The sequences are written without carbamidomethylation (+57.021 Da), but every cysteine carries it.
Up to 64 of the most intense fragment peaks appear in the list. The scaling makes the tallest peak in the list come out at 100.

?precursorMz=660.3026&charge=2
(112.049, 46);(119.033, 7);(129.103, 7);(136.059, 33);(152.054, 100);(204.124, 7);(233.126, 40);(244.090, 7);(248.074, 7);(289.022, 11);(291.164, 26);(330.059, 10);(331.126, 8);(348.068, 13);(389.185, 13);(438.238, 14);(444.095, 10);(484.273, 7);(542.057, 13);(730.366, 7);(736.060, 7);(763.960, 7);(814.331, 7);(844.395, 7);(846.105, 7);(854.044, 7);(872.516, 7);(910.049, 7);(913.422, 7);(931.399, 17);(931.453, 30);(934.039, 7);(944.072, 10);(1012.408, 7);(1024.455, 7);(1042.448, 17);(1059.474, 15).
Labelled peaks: 129.10: y1-H2O | 291.16: y3 | 331.13: SNE internal | 389.19: b3 | 438.24: y4 | 844.40: y7 | 913.42: y8-H2O | 931.40: y8 | 1012.41: b8-NH3 | 1042.45: y9-NH3 | 1059.47: y9
Plausible peptides:
#1 M(ox)LQSNEYFSGK (near certain, 99%)
PTMs: oxidation on M1 | Molecular formula: C57H86N14O20S | Error: +3.3 ppm | Matched intensity: 25% | Cleavages seen: 5 of 10 | Source protein: Pyrimidine/purine nucleoside phosphorylase (ppnP, P0C039) | Protein positions: 1-11 | Neutral mass: 1318.591 Da | Order taken from the database: M1-L2, N5-Y7, S9-K11

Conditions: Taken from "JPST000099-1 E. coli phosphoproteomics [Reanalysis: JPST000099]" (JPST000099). Source organism: Escherichia coli. Sample details: extract: phosphopeptide enrichment. The proteins underwent trypsin digestion. Data were collected on TripleTOF 5600.